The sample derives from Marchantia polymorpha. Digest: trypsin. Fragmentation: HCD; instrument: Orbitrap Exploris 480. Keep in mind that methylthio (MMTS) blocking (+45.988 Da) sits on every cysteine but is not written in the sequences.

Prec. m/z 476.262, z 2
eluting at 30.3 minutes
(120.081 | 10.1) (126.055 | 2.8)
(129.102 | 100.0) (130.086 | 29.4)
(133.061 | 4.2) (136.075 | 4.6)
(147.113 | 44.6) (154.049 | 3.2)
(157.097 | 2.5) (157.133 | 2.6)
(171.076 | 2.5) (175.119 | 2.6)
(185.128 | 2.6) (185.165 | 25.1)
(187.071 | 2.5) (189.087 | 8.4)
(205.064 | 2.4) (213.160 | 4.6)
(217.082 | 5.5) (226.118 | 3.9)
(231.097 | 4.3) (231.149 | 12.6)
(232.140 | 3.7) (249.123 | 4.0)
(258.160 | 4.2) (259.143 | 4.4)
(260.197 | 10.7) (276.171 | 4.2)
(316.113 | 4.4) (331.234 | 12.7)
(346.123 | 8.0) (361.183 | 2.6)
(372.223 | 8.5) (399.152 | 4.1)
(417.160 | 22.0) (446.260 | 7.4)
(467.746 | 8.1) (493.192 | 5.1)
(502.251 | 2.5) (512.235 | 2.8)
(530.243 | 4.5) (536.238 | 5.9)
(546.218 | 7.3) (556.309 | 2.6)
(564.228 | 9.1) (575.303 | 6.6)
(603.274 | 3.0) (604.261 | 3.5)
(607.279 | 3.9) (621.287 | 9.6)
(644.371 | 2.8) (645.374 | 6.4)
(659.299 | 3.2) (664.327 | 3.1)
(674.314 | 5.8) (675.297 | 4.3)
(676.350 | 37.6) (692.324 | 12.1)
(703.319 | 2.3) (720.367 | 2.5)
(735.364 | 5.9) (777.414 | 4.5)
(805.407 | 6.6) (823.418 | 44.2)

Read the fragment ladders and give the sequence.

Neutral precursor mass: 950.509 Da, from m/z 476.262 at charge 2+.

y series, C-terminal end first, starting from the mass of water plus a proton (19.018):
y1 147.113: +128.095 = K
y2 260.197: +113.084 = L/I
y3 331.234: +71.037 = A
y4 446.260: +115.026 = D
y5 575.303: +129.043 = E
y6 676.350: +101.047 = T
y7 823.418: +147.068 = F
Interval from the last y ion to the full peptide (MH+): 128.10 = K

The b series is read from the N-terminus and starts from a proton (1.007):
b2 276.171: +275.164 = a gap that may be F + K (this step gives no order)
b? 621.287: +345.116 = a gap, not read here
b? 692.324: +71.037 = A
b? 805.407: +113.083 = L/I
From the last b ion to the whole peptide (MH+, less water): 128.10 = K

Peptide match KFTEDAIK; calc. mass 950.507 Da. The mass differences alone cannot distinguish L from I.

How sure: 99%
Fragment assignments: 129.102 is y1-H2O, 147.113 is y1, 823.418 is y7, 676.350 is y6, 130.086 is y1-NH3, 417.160 is internal-TEDA, 331.234 is y3, 692.324 is b6, 260.197 is y2, 120.081 is imm F, 621.287 is b5, 467.746 is precursor-NH3++, 346.123 is internal-TED, 446.260 is y4, 575.303 is y5, 805.407 is b7, 674.314 is b6-H2O, 493.192 is internal-FTED, 777.414 is a7, 259.143 is b2-NH3, 316.113 is internal-EDA, 675.297 is b6-NH3, 231.097 is internal-TE, 258.160 is b2-H2O, 276.171 is b2, 249.123 is internal-FT, 604.261 is b5-NH3, 664.327 is a6, 603.274 is b5-H2O, 157.133 is internal-AI-CO, 185.128 is internal-AI, 187.071 is internal-DA